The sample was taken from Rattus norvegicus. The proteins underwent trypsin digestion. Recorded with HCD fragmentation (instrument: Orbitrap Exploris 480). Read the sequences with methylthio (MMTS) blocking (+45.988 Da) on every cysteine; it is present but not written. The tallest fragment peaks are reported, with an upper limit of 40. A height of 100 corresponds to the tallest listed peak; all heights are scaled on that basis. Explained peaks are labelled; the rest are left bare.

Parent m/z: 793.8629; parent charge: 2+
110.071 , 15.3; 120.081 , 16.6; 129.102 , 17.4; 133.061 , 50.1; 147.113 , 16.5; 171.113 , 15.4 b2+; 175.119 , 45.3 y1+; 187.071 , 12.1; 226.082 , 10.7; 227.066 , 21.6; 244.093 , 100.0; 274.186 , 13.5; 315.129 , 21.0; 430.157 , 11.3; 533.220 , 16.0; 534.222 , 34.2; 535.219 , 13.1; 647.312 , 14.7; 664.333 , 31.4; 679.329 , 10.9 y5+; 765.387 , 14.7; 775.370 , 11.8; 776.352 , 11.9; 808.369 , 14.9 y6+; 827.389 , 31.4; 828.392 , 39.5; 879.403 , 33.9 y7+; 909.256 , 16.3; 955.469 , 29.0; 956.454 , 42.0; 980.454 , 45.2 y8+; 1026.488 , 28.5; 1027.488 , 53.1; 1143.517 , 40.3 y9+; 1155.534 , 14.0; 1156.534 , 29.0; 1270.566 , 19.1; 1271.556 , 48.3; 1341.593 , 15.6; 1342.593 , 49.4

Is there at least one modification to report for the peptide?
No, there is none to report.

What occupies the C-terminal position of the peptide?
Arginine [R].

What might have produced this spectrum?
LGSGEYTAEELCIR
Assignment confidence: 0.99
Further peaks fit a co-eluting peptide: DQADEAQYCQLVR [z=2] - 244.093: b2+ | 274.186: y2+ | 315.129: b3+ | 430.157: b4+ | 827.389: y6+ | 1026.488: y8+ | 1155.534: y9+ | 1341.593: y11+